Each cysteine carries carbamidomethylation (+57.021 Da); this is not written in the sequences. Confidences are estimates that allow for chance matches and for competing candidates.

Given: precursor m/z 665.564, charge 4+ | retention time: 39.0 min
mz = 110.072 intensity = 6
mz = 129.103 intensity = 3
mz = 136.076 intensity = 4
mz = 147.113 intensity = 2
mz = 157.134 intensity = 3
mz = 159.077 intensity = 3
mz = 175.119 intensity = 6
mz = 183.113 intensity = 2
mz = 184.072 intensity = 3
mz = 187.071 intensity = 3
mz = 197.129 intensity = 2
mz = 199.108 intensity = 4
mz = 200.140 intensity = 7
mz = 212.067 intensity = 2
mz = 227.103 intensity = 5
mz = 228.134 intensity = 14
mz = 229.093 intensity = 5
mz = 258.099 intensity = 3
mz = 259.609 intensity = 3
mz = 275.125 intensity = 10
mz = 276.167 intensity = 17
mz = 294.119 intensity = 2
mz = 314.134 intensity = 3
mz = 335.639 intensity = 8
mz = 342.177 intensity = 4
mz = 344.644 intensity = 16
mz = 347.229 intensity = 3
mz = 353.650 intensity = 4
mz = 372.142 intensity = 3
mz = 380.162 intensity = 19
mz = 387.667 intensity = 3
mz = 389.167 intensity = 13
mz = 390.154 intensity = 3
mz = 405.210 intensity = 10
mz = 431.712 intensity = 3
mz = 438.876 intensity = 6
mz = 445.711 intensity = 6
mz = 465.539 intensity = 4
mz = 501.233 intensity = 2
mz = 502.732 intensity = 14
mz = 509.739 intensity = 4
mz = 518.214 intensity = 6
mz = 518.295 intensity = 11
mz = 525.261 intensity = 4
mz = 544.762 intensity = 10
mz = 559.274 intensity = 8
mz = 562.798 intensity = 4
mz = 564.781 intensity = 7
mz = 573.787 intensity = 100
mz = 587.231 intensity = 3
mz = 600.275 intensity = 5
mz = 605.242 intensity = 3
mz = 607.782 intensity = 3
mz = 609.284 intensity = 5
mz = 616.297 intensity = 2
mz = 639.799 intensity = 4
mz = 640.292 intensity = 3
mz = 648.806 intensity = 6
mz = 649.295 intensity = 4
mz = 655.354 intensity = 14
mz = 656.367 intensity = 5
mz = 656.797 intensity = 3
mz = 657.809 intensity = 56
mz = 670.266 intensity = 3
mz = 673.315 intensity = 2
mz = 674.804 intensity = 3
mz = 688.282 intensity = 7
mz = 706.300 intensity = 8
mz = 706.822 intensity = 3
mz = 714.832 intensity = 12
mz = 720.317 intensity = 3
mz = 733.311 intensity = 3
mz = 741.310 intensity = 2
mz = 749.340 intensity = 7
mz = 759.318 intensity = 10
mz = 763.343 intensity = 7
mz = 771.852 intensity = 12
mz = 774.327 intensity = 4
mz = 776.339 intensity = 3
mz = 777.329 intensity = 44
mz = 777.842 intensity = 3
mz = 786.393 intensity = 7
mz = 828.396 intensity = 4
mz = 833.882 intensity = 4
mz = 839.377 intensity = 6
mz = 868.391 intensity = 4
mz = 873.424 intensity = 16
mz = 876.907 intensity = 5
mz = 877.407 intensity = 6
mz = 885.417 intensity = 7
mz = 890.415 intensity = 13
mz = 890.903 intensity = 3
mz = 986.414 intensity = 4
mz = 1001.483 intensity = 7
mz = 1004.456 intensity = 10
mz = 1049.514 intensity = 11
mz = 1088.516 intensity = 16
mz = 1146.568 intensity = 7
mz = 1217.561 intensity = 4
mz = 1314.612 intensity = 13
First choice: HHN[+0.9840]QSTAINLNNPESQSMHLETR
Match probability: 95%
Modifications: deamidation on N3
Matched intensity: 66%
Backbone bonds with an ion: 21 of 22
Protein's organism: Homo sapiens
Stretches of unproven order: none
Fragment matches:
- immonium H, 110.07
- y1, 175.12
- internal PE-CO, 199.11
- internal IN-CO, 200.14
- internal PE, 227.10
- internal IN, 228.13
- internal NN, 229.09
- b4++, 259.61
- b2, 275.13
- y2, 276.17
- b5-H2O++, 294.12
- internal PES, 314.13
- internal NLN, 342.18
- b6-H2O++, 344.64
- b6++, 353.65
- b3-H2O, 372.14
- b7-H2O++, 380.16
- b7++, 389.17
- b3, 390.15
- y3, 405.21
- y11+++, 438.88
- b8++, 445.71
- b9++, 502.73
- b4, 518.21
- y4, 518.30
- y9++, 544.76
- b10++, 559.27
- b5-H2O, 587.23
- y10-H2O++, 600.28
- b5, 605.24
- b11-NH3++, 607.78
- y10++, 609.28
- b11++, 616.30
- y11-H2O++, 648.81
- y11-NH3++, 649.30
- y5, 655.35
- y11++, 657.81
- b12++, 673.32
- b6-H2O, 688.28
- y12++, 714.83
- b7-H2O, 759.32
- y13-NH3++, 763.34
- y13++, 771.85
- b7, 777.33
- y6, 786.39
- y14++, 828.40
- y7, 873.42
- y15-NH3++, 876.91
- y15-NH3++ iso1, 877.41
- y15++, 885.42
- b8, 890.42
- y8, 1001.48
- b9, 1004.46
- y9, 1088.52
- y10, 1217.56
- y11, 1314.61

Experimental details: Sample from Homo sapiens. Protease for the digest: trypsin. Fragmented by HCD.